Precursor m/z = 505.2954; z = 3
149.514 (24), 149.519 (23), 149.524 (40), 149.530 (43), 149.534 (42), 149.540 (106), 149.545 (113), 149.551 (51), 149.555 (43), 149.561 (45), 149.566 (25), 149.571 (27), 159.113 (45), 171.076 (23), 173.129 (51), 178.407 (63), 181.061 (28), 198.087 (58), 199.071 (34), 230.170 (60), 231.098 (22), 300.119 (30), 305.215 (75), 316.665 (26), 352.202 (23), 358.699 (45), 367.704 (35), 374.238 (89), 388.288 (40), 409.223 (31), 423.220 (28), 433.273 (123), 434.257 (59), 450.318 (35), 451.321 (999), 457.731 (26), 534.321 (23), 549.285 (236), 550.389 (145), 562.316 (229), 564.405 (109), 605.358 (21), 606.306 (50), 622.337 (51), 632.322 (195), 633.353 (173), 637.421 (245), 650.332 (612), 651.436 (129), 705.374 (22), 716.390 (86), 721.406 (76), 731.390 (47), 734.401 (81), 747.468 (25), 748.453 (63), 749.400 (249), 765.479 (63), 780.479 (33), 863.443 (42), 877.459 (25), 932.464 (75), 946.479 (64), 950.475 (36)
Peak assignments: y(1) +K[TMTpro] 451.321; y(2) +L 564.405; y(3) +S 651.436; y(4) +E 780.479; b(1) +[TMTpro]-Q 433.273; b(2) +E 562.316; b(3) +A 633.353; b(4) +T 734.401; b(5) +E 863.443; b(6) +S 950.475; b(4)-H2O 716.390; b(6)-H2O 932.464; a(2) 534.321; a(3) 605.358; tag ion 305.215
Assignment: [TMTpro]-QEATESLK[TMTpro]
Confidence: high
Next best: n/a
Mods: a TMTpro tag on the N-terminus and a TMTpro tag on K8; Chemical formula: C53[13C]14H114N12[15N]4O22; Monoisotopic mass: 1512.8645 Da; Precursor mass error: -0.1 ppm; Cleavages seen: 7 of 7; From protein: A-kinase anchor protein 9 (AKAP9, Q99996); Position in protein: 1887-1894; Residues whose order the peaks leave open: none

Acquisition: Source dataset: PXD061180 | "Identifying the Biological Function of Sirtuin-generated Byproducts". Species of origin: Homo sapiens. The study asks whether O-acetyl-ADP-ribose, a byproduct of sirtuin deacetylation, and related metabolites bind proteins. HCT116 cell lysates were treated with water or each metabolite, heated over a temperature gradient, and the soluble proteome was quantified in one TMTpro multiplex using a proteome integral solubility (PISA) assay. The runs are basic reversed-phase fractions of that single multiplex. Experimental condition: strain: HCT116; material: cell lysate; extract: soluble fraction after 48-58 °C heat gradient; multiplexed treatments: water control, O-acetyl-ADP-ribose, ADP-ribose, nicotinamide, NAD, AMP (1 mM each). The proteins were cleaved with trypsin. The fragmentation method was HCD, and the measurements were made on Orbitrap Fusion Lumos.